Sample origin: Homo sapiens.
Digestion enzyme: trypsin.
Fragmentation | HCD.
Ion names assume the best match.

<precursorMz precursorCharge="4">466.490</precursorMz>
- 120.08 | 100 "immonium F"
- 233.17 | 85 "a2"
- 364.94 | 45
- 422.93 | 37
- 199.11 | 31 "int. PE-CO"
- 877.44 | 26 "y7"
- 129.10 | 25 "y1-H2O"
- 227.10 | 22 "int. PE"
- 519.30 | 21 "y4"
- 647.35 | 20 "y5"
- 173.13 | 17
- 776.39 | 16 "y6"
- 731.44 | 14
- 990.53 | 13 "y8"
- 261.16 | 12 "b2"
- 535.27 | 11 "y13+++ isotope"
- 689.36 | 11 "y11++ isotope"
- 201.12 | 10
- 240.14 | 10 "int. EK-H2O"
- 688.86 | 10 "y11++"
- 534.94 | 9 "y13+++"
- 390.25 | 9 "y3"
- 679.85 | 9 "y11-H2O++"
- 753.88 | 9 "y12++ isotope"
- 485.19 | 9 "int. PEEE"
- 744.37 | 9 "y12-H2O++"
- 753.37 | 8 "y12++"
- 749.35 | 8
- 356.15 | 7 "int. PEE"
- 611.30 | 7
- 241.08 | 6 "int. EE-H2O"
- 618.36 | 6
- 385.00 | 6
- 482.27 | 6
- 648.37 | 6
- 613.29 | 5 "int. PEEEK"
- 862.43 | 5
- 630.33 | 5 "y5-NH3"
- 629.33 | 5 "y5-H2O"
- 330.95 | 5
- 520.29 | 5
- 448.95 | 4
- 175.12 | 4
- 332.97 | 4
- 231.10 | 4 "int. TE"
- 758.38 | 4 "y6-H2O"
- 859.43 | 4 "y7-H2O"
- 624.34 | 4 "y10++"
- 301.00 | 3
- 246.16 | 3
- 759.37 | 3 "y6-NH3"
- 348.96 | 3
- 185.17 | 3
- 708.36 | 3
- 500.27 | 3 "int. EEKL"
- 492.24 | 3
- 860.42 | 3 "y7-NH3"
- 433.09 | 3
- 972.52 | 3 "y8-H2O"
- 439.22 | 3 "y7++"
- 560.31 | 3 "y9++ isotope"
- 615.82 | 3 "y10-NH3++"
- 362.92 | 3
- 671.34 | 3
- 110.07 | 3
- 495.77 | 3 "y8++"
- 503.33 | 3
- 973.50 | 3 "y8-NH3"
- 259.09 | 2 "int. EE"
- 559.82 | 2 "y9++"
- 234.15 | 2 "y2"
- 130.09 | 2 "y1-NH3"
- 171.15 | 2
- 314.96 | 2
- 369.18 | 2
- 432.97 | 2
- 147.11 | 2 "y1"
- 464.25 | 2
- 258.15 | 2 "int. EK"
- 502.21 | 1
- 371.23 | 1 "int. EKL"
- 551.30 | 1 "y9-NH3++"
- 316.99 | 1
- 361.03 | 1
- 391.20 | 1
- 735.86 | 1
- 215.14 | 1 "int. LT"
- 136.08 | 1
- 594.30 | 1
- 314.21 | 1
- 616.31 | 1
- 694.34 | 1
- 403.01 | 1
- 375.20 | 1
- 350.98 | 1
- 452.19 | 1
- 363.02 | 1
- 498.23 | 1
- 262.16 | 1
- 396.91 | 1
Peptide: FLPEEEKLTEQERSK
ID confidence: probable, 90%
Formula: C81H131N21O29 | Measured neutral mass: 1861.931 Da | Stretches of unproven order: F1-L2